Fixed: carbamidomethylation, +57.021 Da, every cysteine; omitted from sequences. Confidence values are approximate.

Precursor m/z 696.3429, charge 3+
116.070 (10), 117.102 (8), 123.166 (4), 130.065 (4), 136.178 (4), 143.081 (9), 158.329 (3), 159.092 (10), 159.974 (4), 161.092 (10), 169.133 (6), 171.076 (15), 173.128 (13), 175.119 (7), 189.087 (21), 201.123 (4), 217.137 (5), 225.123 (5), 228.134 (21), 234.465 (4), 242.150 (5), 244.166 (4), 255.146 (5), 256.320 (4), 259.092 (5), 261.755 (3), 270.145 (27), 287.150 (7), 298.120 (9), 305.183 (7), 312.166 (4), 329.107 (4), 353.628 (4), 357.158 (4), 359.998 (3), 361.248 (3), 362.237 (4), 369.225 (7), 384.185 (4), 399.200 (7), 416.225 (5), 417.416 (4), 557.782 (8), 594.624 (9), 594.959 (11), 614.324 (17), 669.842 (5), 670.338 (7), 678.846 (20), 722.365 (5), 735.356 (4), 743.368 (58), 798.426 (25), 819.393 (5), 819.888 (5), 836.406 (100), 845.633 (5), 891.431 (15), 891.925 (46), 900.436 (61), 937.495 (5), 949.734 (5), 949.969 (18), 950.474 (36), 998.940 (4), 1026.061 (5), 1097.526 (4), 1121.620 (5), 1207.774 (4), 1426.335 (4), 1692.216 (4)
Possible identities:
* STVQWEELCRPWVSGPR	99%
PTMs: only the fixed ones
Formula: C92H139N27O27S
Monoisotopic mass: 2086.0054 Da
Explained intensity: 73%
Backbone bonds with an ion: 9 of 16
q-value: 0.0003
Specificity: one end was not made by the enzyme
Peak annotations:
159.092: imm(W)
161.092: a2
171.076: b2-H2O
173.128: internal-TV-CO
175.119: y1
189.087: b2
201.123: internal-TV
228.134: internal-VQ
255.146: y2-NH3
259.092: internal-EE
270.145: b3-H2O
312.166: y3-NH3
399.200: y4-NH3
416.225: y4
557.782: y9^2+
614.324: y10^2+
669.842: y11-H2O^2+
670.338: y11-NH3^2+
678.846: y11^2+
743.368: y12^2+
798.426: y7
836.406: b13^2+
891.431: y14-H2O^2+
891.925: y14-NH3^2+
900.436: y14^2+
937.495: y8-NH3
949.969: y15^2+
950.474: y15^2+ 13C
1097.526: y9-NH3

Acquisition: Enzymatic digestion was performed using trypsin. Which instrument? Q Exactive.